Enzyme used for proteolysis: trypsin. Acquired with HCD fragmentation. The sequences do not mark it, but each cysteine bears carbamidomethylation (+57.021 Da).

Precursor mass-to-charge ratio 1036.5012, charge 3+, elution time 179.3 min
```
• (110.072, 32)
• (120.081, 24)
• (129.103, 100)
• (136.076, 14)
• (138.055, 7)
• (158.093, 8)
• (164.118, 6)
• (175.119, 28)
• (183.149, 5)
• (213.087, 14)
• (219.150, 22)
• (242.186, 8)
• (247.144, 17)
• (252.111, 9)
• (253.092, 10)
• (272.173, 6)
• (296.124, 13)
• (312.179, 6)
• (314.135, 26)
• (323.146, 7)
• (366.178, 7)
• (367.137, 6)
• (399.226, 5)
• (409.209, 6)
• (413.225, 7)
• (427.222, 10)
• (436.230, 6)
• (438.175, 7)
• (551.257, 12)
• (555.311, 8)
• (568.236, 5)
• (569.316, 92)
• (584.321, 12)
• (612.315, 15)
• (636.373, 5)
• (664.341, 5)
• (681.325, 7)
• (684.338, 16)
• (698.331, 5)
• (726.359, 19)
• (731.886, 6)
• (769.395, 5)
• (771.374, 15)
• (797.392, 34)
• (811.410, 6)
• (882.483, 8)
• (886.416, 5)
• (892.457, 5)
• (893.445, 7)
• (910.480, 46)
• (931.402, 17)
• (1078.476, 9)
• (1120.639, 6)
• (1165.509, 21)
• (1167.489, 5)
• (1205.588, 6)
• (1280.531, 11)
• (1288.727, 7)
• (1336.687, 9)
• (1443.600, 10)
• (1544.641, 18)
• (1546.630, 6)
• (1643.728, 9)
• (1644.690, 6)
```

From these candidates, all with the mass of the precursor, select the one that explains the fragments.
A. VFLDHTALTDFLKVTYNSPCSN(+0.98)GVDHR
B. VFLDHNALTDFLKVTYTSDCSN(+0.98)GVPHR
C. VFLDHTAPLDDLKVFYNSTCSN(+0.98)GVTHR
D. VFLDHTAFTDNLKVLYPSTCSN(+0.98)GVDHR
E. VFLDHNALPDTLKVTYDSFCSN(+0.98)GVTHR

E - VFLDHNALPDTLKVTYDSFCSN(+0.98)GVTHR.

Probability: 99%
Matched peaks:
m/z 110.072: imm. H
m/z 120.081: imm. F
m/z 136.076: imm. Y
m/z 158.093: y1-NH3
m/z 175.119: y1
m/z 213.087: PD internal
m/z 219.150: a2
m/z 242.186: LK internal
m/z 247.144: b2
m/z 252.111: HN internal
m/z 253.092: DH internal
m/z 296.124: PDT-H2O internal
m/z 312.179: y2
m/z 314.135: PDT internal
m/z 323.146: HNA internal
m/z 366.178: LDH internal
m/z 367.137: DHN internal
m/z 413.225: y3
m/z 427.222: LPDT internal
m/z 436.230: HNAL internal
m/z 438.175: DHNA internal
m/z 555.311: PDTLK internal
m/z 569.316: y5
m/z 584.321: a5
m/z 612.315: b5
m/z 684.338: y6
m/z 726.359: b6
m/z 769.395: a7
m/z 771.374: y7
m/z 797.392: b7
m/z 882.483: a8
m/z 886.416: y15^2
m/z 892.457: b8-H2O
m/z 893.445: b8-NH3
m/z 910.480: b8
m/z 931.402: y8
m/z 1078.476: y9
m/z 1165.509: y10
m/z 1205.588: b11-H2O
m/z 1280.531: y11
m/z 1336.687: b12
m/z 1443.600: y12
m/z 1544.641: y13
m/z 1643.728: y14